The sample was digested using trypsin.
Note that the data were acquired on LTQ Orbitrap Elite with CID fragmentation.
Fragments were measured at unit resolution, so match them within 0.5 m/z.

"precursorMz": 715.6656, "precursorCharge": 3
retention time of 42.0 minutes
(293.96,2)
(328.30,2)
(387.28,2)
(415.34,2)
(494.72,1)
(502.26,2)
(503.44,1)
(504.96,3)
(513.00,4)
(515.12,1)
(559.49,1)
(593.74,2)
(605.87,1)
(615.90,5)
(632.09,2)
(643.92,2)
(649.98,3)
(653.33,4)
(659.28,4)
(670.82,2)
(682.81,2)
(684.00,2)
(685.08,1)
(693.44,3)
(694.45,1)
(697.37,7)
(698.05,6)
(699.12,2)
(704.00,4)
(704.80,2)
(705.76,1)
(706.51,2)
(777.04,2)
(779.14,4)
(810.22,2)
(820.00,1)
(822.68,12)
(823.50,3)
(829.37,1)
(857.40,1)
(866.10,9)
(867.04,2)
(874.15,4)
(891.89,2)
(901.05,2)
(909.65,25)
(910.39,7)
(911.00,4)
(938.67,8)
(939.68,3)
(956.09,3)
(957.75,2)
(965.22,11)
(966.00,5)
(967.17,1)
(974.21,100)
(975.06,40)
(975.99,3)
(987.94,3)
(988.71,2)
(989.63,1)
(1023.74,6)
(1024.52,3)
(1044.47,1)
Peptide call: VVESSSYYGK[+42.0106]GYQDVEHR [strong]
Molecular formula: C94H137N25O33; Theoretical neutral mass: 2143.9811 Da; Error: -2.8 ppm; Share of listed intensity explained: 51%; Bonds covered: 8 of 17; Observed mass: 2143.975 Da; Order taken from the database: G9-R18
Peak labels: 502.26 = b5, 615.90 = y10(2+), 697.37 = y11(2+), 779.14 = y12(2+), 822.68 = y13(2+), 866.10 = y14(2+), 909.65 = y15(2+), 965.22 = y16-18(2+), 974.21 = y16(2+), 1023.74 = y17(2+)